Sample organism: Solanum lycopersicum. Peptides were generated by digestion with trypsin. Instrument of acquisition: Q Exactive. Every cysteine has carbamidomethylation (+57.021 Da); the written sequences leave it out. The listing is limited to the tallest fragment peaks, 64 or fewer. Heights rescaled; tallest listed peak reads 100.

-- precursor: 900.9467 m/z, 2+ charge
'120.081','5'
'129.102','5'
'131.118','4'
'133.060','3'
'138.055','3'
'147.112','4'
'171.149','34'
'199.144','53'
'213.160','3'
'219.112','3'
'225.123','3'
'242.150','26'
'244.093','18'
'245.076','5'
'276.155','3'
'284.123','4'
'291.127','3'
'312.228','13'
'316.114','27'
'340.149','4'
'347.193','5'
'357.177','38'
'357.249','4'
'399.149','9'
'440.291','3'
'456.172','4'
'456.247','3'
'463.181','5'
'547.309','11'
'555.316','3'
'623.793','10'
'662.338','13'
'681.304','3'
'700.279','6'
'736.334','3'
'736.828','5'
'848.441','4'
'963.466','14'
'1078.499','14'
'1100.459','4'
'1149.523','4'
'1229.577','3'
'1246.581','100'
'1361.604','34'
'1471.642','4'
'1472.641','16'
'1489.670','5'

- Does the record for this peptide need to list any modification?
  No, there is none to report.

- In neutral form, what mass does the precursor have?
  1799.879 Da [(m/z − 1.00728) × 2].

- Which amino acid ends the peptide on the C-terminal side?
  That is lysine (K).

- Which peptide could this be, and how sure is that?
  - VVIQDPADDSVDSLAEK | very high

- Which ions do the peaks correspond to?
    147.112 y1
  276.155 y2
  347.193 y3
  547.309 y5
  662.338 y6
  848.441 y8
  963.466 y9
  1078.499 y10
  1149.523 y11
  1246.581 y12
  623.793 y12^2
  1361.604 y13
  681.304 y13^2
  1489.670 y14
  199.144 b2
  312.228 b3
  440.291 b4
  555.316 b5
  129.102 y1-H2O
  1471.642 y14-H2O
  1472.641 y14-NH3
  736.334 y14-H2O^2
  736.828 y14-NH3^2
  171.149 a2
  213.160 int. VI
  242.150 int. IQ
  244.093 int. QD
  284.123 int. DPA
  357.177 int. IQD
  399.149 int. DPAD
  456.247 int. VIQD

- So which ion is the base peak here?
  The peak at m/z 1246.581 comes from y12, that is, the last 12 residues (PADDSVDSLAEK), charge 1+.

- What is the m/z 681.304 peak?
  m/z 681.304 represents y13^2, namely the last 13 residues (DPADDSVDSLAEK), charge 2+.

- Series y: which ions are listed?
  y1, y2, y3, y5, y6, y8, y9, y10, y11, y12, y13 and y14.

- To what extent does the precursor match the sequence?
  The calculated value is m/z 900.9467, and the resulting error is 0.0 ppm.